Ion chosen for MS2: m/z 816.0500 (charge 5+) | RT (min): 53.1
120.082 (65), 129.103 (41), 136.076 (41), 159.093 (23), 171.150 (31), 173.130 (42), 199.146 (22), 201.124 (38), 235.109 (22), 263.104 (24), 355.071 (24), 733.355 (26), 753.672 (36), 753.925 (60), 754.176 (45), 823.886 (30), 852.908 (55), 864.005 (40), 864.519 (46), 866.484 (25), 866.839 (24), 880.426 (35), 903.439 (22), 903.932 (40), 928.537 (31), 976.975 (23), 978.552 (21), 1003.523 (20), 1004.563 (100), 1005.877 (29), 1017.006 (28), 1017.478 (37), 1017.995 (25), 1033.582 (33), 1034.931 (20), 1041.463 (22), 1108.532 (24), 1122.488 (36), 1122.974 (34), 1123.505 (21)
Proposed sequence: VVSQYSSLLSPMSVN(+0.98)AVMKVIDPATATSVDLRDIKIVK
Estimated confidence: less likely
Runners-up: VVSQYSSLLSPMSVNAVMKVIDPATATSVDLRDIKIVK isolated at M+1 (less likely)
The extra dalton could be deamidation or an isotope peak.
Precursor neutral mass: 4075.214 Da
Ions assigned, taking the likeliest candidate: 129.103 y1-H2O+, 136.076 immonium Y, 864.005 y16++, 171.150 a2+, 733.355 b7-H2O+, 866.839 y24+++, 199.146 b2+

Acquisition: Sample from Homo sapiens. The proteins were cleaved with trypsin. Fragment ions were generated by HCD.